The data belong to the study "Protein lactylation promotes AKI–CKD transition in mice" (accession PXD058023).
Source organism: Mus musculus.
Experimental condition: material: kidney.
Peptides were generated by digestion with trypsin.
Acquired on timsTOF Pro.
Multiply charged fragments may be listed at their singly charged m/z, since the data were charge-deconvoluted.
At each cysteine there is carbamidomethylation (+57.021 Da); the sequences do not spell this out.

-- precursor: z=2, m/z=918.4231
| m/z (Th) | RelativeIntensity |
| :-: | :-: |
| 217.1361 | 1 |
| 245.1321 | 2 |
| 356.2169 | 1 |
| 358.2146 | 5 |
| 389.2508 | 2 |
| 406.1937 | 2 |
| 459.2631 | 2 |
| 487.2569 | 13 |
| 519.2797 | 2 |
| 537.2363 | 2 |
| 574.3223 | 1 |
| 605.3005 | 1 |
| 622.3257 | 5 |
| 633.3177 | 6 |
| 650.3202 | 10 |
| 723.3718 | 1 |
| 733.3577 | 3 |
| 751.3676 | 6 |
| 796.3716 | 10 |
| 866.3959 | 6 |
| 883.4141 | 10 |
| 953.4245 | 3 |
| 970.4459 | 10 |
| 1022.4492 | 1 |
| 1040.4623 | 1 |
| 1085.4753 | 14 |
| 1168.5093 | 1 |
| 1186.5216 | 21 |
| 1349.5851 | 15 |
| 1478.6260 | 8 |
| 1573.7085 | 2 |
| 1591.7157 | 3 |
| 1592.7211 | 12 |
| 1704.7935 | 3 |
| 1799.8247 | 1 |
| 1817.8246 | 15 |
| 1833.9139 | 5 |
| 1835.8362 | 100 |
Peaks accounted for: 389.2508 = y2 +K[+86.0368]R, 633.3177 = y4 +DE, 883.4141 = y6 +SY, 970.4459 = y7 +S, 1085.4753 = y8 +D, 1186.5216 = y9 +T, 1349.5851 = y10 +Y, 1478.6260 = y11 +E, 1591.7157 = y12 +L, 1704.7935 = y13 +L, 245.1321 = b2 +ML, 358.2146 = b3 +L, 487.2569 = b4 +E, 650.3202 = b5 +Y, 751.3676 = b6 +T, 866.3959 = b7 +D, 953.4245 = b8 +S, 1040.4623 = b9 +S, 1168.5093 = y9-H2O, 1573.7085 = y12-H2O, 733.3577 = b6-H2O, 1022.4492 = b9-H2O, 217.1361 = a2, 459.2631 = a4, 622.3257 = a5, 723.3718 = a6, 1835.8362 = prec, 356.2169 = internal LLE, 406.1937 = internal LEY, 519.2797 = internal LLEY
Peptide matches:
  MLLEYTDSSYDEK[+86.0368]R [fairly confident, 90%]
Mods: hydroxyisobutyrylation on K13 | Calculated monoisotopic mass: 1834.8295 Da | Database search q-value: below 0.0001 | From protein: Glutathione S-transferase Mu 1 (Gstm1, P10649) | Protein positions: 19-32 | Organism: Mus musculus | Observed mass: 1834.832 Da | Order taken from the database: D11-E12, K13-R14